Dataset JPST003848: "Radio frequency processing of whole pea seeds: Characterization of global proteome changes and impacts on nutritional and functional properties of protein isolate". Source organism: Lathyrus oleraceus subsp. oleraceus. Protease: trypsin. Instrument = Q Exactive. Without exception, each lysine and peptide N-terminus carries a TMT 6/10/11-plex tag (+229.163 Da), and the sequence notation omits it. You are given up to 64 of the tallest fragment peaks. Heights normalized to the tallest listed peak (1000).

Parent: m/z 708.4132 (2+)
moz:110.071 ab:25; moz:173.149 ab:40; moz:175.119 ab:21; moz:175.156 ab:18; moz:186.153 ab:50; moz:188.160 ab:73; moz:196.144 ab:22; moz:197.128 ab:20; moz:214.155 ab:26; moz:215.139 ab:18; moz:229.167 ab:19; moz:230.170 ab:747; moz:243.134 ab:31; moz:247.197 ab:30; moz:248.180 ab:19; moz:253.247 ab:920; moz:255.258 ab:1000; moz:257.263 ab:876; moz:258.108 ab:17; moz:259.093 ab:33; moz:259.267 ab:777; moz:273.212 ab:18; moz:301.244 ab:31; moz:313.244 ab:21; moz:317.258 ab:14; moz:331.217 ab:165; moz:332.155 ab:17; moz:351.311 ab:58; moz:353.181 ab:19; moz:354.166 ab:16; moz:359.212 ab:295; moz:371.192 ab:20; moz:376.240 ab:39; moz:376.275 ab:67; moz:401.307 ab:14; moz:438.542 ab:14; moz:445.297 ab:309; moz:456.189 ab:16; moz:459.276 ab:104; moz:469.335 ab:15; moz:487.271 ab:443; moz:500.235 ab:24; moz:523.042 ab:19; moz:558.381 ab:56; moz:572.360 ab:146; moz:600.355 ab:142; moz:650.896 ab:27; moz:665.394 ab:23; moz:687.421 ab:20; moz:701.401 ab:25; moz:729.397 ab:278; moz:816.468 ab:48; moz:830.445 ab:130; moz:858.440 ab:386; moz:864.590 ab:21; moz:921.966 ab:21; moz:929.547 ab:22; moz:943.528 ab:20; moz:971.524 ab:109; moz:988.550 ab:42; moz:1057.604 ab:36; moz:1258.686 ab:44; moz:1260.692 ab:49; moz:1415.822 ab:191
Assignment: EQIEELS(-h2o)K
ID confidence: strong
Could also be: nothing close
Modifications: dehydration on S7 | Theoretical neutral mass: 1414.8073 Da | Error: +3.2 ppm | Share of listed intensity explained: 45% | Bonds covered: 7 of 7 | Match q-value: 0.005 | Neutral mass: 1414.812 Da | Residues the ladder does not order: none
Explained peaks: 230.170 is whole tag; 331.217 is a1; 353.181 is int. QIE-18; 359.212 is b1; 371.192 is int. QIE; 376.275 is y1; 445.297 is y2; 459.276 is a2; 487.271 is b2; 500.235 is int. QIEE; 558.381 is y3; 572.360 is a3; 600.355 is b3; 687.421 is y4; 701.401 is a4; 729.397 is b4; 816.468 is y5; 830.445 is a5; 858.440 is b5; 929.547 is y6; 943.528 is a6; 971.524 is b6; 1057.604 is y7; 1415.822 is prec